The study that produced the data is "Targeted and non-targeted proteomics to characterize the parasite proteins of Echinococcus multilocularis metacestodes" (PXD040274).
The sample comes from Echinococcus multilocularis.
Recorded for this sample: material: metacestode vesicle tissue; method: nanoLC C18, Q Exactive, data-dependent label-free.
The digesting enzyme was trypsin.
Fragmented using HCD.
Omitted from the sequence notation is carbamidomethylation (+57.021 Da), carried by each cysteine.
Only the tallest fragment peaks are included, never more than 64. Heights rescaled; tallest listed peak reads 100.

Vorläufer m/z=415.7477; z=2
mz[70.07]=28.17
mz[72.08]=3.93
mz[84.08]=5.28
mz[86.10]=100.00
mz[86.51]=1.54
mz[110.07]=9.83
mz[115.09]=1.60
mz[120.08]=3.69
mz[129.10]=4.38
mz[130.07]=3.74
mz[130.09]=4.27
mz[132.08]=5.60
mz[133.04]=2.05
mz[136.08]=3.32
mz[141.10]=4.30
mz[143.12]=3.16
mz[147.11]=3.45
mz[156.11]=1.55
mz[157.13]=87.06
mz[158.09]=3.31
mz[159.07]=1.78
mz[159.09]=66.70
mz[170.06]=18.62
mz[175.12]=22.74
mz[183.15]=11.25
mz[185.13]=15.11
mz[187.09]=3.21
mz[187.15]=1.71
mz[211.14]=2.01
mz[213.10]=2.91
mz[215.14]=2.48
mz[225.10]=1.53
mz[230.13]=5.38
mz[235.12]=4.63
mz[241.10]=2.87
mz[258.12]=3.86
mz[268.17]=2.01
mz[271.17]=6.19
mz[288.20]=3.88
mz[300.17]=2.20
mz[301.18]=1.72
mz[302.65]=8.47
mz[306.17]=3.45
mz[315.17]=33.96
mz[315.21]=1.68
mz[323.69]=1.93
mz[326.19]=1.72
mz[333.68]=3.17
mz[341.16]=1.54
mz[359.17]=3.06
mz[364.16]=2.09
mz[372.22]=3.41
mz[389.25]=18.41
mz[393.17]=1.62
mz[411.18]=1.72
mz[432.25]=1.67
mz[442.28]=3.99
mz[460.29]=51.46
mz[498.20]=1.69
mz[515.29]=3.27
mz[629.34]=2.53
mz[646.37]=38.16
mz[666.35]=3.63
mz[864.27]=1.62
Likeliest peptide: ALWATLR
How sure: 0.99
Competing matches: none
Mods: none; Elemental formula: C39H63N11O9; Calculated monoisotopic mass: 829.4810 Da; Bonds covered: 5 of 6; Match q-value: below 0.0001; Residues the ladder does not order: A1-L2
Peak annotations: 86.10 immonium L/I, 157.13 a2, 158.09 y1-NH3, 159.09 immonium W, 175.12 y1, 185.13 b2, 187.15 internal-TL-CO, 215.14 internal-TL, 230.13 internal-WA-CO, 258.12 internal-WA, 271.17 y2-NH3, 288.20 y2, 300.17 internal-LW, 315.17 y5-NH3^2+, 323.69 y5^2+, 341.16 internal-WAT-H2O, 359.17 internal-WAT, 372.22 y3-NH3, 389.25 y3, 442.28 y4-H2O, 460.29 y4, 629.34 y5-NH3, 646.37 y5